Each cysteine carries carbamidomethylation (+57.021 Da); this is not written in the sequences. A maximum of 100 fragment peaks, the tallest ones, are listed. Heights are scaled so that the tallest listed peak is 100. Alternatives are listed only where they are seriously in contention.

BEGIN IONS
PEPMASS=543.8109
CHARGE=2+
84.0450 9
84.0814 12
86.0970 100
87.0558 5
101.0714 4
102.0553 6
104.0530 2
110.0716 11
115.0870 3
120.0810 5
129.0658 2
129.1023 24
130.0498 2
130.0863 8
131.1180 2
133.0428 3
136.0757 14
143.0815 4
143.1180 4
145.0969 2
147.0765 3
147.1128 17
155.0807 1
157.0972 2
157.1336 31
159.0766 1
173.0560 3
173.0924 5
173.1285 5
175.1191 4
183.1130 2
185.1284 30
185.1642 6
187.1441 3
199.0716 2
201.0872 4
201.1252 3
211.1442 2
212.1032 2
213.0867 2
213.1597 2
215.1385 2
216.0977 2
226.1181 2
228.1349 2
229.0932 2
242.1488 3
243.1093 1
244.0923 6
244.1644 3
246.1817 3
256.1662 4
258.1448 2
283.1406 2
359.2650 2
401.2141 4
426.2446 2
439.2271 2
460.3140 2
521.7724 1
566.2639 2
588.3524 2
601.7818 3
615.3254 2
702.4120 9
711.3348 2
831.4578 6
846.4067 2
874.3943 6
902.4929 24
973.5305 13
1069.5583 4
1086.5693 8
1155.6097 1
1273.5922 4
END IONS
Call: IAAENQTLVK
Chance of being right: 99%
Error: -0.8 ppm
Matched intensity: 72%
Bond coverage: 8 of 9
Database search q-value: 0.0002
Organism: Nematostella vectensis
Order taken from the database: N5-Q6
Fragment ions:
ion	m/z
E-H2O immonium	84.05
K-NH3 immonium	84.08
L/I immonium	86.10
N immonium	87.06
Q immonium	101.07
E immonium	102.06
internal AA-CO	115.09
y1-H2O	129.10
y1-NH3	130.09
internal AA	143.08
y1	147.11
a2	157.13
internal AE-CO	173.09
b2	185.13
internal LV-CO	185.16
internal TL-CO	187.14
internal AE	201.09
internal LV	213.16
internal TL	215.14
internal EN-CO	216.10
internal NQ	243.11
internal EN	244.09
y2	246.18
b3	256.17
y3	359.27
y4	460.31
y6	702.41
b7-NH3	711.33
y7	831.46
y8	902.49
y9	973.53

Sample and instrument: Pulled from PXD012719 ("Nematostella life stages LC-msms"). Derived from Nematostella vectensis. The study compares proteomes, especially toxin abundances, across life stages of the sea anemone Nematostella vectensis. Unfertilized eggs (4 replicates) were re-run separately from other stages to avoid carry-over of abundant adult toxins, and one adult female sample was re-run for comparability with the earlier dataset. Protease: trypsin. The measurements were made on Q Exactive. Fragment peaks have been charge-reduced to 1+ wherever their charge could be determined.